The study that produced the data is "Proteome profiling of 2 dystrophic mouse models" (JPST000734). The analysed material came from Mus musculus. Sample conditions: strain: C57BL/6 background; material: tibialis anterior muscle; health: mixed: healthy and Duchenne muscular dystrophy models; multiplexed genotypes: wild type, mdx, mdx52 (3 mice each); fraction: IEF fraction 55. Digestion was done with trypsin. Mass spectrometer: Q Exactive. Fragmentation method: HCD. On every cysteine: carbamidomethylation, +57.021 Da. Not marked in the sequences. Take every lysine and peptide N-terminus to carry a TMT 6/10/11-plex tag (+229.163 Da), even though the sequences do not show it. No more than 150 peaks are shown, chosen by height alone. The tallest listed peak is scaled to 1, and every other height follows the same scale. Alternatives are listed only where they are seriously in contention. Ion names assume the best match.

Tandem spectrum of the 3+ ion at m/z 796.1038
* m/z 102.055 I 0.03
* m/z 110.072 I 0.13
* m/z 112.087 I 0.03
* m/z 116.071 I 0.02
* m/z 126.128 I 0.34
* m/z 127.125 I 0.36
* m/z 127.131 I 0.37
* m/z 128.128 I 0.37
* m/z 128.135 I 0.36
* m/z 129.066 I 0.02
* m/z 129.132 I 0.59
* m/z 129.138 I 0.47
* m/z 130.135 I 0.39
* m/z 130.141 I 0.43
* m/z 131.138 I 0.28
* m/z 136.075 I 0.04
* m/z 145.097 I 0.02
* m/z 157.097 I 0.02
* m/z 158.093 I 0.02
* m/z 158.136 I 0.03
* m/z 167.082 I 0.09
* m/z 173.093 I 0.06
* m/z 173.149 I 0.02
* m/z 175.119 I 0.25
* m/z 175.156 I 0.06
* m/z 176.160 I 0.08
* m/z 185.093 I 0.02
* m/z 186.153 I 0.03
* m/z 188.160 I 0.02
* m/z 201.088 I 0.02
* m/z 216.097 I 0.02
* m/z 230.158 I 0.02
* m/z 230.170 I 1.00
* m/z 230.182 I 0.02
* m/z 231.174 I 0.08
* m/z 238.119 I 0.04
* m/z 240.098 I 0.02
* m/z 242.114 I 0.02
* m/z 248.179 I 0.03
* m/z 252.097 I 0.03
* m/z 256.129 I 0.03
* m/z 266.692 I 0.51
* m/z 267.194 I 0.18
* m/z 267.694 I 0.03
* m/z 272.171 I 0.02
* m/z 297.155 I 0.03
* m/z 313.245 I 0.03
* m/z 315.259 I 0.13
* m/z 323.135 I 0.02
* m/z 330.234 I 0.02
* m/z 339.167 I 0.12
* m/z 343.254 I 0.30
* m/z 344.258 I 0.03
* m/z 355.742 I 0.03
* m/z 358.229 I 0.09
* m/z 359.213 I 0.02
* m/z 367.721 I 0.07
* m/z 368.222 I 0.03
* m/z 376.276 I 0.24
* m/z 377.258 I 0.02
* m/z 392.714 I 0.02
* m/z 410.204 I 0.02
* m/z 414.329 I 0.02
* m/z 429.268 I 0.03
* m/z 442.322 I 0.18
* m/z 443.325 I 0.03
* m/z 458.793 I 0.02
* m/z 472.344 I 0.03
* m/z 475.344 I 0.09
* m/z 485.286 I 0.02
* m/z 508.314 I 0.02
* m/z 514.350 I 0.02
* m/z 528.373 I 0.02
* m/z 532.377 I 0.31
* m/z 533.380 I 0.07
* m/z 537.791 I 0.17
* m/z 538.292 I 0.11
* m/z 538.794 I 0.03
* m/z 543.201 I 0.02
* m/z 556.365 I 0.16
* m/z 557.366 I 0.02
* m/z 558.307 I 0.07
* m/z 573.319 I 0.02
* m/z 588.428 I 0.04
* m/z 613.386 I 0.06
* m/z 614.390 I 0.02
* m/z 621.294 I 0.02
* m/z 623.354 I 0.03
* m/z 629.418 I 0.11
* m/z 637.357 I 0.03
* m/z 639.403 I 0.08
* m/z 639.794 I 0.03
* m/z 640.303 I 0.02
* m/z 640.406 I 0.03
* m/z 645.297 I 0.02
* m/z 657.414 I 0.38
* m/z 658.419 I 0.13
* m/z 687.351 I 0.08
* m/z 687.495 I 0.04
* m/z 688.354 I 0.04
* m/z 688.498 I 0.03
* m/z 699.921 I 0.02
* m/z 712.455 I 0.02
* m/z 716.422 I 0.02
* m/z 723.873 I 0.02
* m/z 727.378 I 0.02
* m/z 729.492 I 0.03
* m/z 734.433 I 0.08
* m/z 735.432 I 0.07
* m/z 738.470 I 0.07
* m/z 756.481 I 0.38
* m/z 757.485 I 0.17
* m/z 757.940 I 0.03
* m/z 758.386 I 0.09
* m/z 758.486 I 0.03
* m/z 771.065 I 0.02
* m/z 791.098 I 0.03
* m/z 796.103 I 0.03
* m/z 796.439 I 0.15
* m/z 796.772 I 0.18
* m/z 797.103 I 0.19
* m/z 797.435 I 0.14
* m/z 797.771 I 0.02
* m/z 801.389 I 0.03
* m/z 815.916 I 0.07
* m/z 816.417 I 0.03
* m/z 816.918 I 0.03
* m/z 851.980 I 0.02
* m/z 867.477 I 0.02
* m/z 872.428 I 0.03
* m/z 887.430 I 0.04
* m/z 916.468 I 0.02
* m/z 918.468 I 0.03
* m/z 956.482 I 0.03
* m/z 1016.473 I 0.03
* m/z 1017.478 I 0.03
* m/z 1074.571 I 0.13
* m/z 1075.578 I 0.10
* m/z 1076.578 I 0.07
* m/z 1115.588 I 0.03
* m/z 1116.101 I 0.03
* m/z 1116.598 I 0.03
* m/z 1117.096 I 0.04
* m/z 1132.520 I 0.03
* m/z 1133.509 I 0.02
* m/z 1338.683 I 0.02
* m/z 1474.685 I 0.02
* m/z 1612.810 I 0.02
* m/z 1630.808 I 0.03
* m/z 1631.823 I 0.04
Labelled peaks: y1 = 175.119, y2 = 532.377, y2 2+ = 266.692, y4 = 734.433, y4 2+ = 367.721, y8 = 1074.571, y8 2+ = 537.791, y12 2+ = 723.873, y14 = 1630.808, y14 2+ = 815.916, b1 = 343.254, b2 = 442.322, b3 = 556.365, b4 = 657.414, b5 = 756.481, y1-NH3 = 158.093, y4-H2O = 716.422, y13-H2O 2+ = 758.386, y14-H2O = 1612.810, b4-H2O = 639.403, b5-H2O = 738.470, a1 = 315.259, a2 = 414.329, a3 = 528.373, a4 = 629.418, parent 3+ = 796.103, int AG = 129.066, int AT-CO = 145.097, int PS-CO = 157.097, int PS-H2O = 167.082, int AT = 173.093, int PS = 185.093, int AE = 201.088, int NT = 216.097, int PSA-H2O = 238.119, int PSA = 256.129, int PAGDSD = 543.201, imm. E = 102.055, imm. R-NH3 = 112.087, tag ion = 230.170, reporter = 126.128, reporter = 127.125, reporter = 127.131, reporter = 128.128, reporter = 128.135, reporter = 129.132, reporter = 129.138, reporter = 130.135, reporter = 130.141, reporter = 131.138, tag ion 13C = 231.174, y2 2+ 13C = 267.194, y2 2+ 13C2 = 267.694, b1 13C = 344.258, y4 2+ 13C = 368.222, b2 13C = 443.325, y2 13C = 533.380, y8 2+ 13C = 538.292, y8 2+ 13C2 = 538.794, b3 13C = 557.366, b4-H2O 13C = 640.406, b4 13C = 658.419, y4 13C = 735.432, b5 13C = 757.485, b5 13C2 = 758.486, y14 2+ 13C = 816.417, y14 2+ 13C2 = 816.918, y8 13C = 1075.578, y8 13C2 = 1076.578, y14 13C = 1631.823
Proposed peptides:
1) LVNTVPSATAEPAGDSDKR (very high)
Chemical formula: C96[13C]8H174N26[15N]2O35
Backbone bonds with an ion: 10 of 18
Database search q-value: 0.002
Protein's organism: Mus musculus
Residues whose order the peaks leave open: P6-S7, A8-E11, P12-D15, S16-D17